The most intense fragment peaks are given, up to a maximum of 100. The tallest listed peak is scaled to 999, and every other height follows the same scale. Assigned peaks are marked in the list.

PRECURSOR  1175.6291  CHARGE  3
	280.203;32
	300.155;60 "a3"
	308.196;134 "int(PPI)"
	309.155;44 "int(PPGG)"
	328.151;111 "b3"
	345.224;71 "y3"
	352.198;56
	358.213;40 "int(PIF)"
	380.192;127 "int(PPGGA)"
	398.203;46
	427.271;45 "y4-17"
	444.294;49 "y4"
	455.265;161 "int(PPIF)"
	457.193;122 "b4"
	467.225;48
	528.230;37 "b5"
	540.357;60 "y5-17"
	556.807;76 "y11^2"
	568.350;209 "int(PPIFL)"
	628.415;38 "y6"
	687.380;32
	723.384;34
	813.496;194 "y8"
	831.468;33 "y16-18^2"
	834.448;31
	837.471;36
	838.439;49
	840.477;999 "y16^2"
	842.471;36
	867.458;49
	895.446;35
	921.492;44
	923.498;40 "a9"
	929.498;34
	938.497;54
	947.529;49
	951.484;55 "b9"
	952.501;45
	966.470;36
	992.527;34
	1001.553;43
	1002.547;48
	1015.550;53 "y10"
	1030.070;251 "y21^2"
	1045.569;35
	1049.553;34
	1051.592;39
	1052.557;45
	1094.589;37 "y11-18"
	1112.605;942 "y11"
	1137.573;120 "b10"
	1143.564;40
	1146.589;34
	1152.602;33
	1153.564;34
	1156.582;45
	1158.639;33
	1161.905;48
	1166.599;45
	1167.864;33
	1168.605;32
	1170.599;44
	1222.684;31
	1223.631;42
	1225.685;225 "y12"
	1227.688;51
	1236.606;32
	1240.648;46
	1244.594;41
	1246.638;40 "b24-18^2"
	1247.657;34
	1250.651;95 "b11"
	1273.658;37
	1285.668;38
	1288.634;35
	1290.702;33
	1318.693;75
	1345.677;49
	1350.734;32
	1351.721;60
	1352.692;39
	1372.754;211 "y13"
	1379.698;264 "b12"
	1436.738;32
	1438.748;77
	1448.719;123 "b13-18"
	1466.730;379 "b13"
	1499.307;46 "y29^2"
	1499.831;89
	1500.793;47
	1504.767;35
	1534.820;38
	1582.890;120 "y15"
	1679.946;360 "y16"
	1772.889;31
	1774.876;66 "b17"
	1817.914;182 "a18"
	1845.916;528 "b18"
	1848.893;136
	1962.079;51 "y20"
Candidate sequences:
  [Acetyl]-GEVEAPGRLWLESPPGGAPPIFLPSDGQALVLGR	99%
Chemical formula: C161H250N42O47
Calculated mass: 3523.8464 Da

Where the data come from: Sample from Homo sapiens. Proteins were proteolysed with trypsin. Peptides were fragmented with HCD.